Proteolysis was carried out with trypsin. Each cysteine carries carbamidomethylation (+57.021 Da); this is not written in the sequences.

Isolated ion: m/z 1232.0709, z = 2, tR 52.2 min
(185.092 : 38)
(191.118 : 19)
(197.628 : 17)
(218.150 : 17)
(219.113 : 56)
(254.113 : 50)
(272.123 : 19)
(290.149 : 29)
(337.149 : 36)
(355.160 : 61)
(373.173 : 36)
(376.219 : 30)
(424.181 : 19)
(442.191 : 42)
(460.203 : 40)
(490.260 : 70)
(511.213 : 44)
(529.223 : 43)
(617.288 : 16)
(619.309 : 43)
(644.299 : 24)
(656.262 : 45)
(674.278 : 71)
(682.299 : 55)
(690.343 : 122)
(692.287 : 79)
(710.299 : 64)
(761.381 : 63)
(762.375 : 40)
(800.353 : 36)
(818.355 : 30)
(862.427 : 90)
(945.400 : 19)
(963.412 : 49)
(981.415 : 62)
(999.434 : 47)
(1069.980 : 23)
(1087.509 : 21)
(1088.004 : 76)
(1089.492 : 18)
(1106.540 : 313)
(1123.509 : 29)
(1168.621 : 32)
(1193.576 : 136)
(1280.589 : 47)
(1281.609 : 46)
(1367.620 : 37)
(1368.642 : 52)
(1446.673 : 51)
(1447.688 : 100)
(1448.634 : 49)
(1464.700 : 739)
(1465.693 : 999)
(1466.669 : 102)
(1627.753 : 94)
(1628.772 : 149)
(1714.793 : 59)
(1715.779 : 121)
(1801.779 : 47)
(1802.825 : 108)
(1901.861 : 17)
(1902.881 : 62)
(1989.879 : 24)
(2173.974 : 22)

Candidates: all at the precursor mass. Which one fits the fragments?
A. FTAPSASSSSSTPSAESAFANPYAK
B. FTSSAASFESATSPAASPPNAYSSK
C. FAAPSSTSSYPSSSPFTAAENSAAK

Candidate C. Count of matched b and y ions: 3 for A, 0 for B and 21 for C.

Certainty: near certain
Fragment annotation: 218.150 = y2+ +AK; 376.219 = y4+ +SA; 490.260 = y5+ +N; 619.309 = y6+ +E; 690.343 = y7+ +A; 761.381 = y8+ +A; 862.427 = y9+ +T; 1106.540 = y11+ +PF; 1193.576 = y12+ +S; 1280.589 = y13+ +S; 1367.620 = y14+ +S; 1464.700 = y15+ +P; 1627.753 = y16+ +Y; 1714.793 = y17+ +S; 1902.881 = y19+ +TS; 1989.879 = y20+ +S; 2173.974 = y22+ +PS; 1087.509 = y22++; 219.113 = b2+ +FA; 290.149 = b3+ +A; 999.434 = b10+; 1446.673 = y15-H2O+; 1447.688 = y15-NH3+; 644.299 = b7-H2O+; 818.355 = b9-H2O+; 981.415 = b10-H2O+; 191.118 = a2+; 185.092 = int PS; 254.113 = int PSS-H2O; 272.123 = int PSS; 373.173 = int PSST; 460.203 = int PSSTS; 617.288 = int PFTAAE; 1465.693 = y15+ isotope